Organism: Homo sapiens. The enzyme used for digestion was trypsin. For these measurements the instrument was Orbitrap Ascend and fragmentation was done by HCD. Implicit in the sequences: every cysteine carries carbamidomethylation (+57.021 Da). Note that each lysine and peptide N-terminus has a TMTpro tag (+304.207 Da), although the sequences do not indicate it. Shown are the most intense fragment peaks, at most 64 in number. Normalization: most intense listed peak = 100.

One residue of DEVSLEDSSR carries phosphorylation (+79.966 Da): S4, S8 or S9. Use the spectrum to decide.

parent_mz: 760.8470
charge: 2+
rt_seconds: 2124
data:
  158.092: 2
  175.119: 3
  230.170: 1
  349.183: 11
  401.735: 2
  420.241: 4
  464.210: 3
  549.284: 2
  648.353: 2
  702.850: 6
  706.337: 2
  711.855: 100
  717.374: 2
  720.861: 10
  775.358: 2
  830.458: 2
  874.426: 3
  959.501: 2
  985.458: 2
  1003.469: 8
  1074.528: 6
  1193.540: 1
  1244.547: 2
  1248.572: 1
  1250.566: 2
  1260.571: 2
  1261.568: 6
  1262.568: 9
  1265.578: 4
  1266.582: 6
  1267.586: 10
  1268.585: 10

Ion evidence (y3 at 349.183, y4 at 464.210 and y6 at 706.337) fits S4, not S8. When tested against y3 at 349.183, y4 at 464.210 and y6 at 706.337, the placement at S4 holds and the placement at S9 does not. site: S4 | peptide: DEVS(ph)LEDSSR.

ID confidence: high, 99%
Ion assignments: 158.092 is y1-NH3, 175.119 is y1, 349.183 is y3, 420.241 is b1, 464.210 is y4, 549.284 is b2, 648.353 is b3, 706.337 is y6, 711.855 is parent-H3PO4^2, 717.374 is b4-H3PO4, 775.358 is y7-H3PO4, 830.458 is b5-H3PO4, 874.426 is y8-H3PO4, 959.501 is b6-H3PO4, 1003.469 is y9-H3PO4, 1074.528 is b7-H3PO4